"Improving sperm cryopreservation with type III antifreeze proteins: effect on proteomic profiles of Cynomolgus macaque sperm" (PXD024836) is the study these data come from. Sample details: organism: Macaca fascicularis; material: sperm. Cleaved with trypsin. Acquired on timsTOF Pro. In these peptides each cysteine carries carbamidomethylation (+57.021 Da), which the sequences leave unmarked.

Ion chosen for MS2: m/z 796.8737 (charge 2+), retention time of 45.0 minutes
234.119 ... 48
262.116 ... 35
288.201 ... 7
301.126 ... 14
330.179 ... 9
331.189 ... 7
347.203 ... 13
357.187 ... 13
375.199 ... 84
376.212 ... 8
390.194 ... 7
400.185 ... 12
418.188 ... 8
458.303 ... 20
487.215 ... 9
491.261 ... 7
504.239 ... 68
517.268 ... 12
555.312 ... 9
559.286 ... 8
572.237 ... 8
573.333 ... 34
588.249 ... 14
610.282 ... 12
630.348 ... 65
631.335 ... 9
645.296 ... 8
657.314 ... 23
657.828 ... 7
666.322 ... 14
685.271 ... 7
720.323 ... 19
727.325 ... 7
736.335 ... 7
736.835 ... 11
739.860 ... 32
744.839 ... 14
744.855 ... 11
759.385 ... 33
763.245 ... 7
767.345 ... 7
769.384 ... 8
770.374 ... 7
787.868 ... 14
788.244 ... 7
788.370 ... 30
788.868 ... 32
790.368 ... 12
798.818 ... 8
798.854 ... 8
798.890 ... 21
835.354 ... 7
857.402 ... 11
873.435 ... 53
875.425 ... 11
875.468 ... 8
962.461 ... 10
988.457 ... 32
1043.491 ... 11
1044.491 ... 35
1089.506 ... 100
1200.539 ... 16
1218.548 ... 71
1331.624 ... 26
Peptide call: NFLETDNEGN(deam)GILR (medium, 80%); alternatively NFIETDNEGN(deam)GILR (very low, 15%)
Measured neutral mass: 1591.733 Da
Annotated peaks (best match): 1089.51: y10, 375.20: b3, 1218.55: y11, 504.24: b4, 630.35: y6, 873.44: y8, 234.12: a2, 262.12: b2, 573.33: y5, 759.39: y7, 788.87: precursor-NH3++ 13C, 739.86: y13++, 988.46: y9, 788.37: precursor-NH3++, 1331.62: y12, 657.31: y12-H2O++, 458.30: y4, 720.32: b6, 1200.54: y11-H2O, 588.25: b5-NH3, 666.32: y12++, 787.87: precursor-H2O++, 357.19: b3-H2O, 347.20: a3, 487.22: b4-NH3, 288.20: y2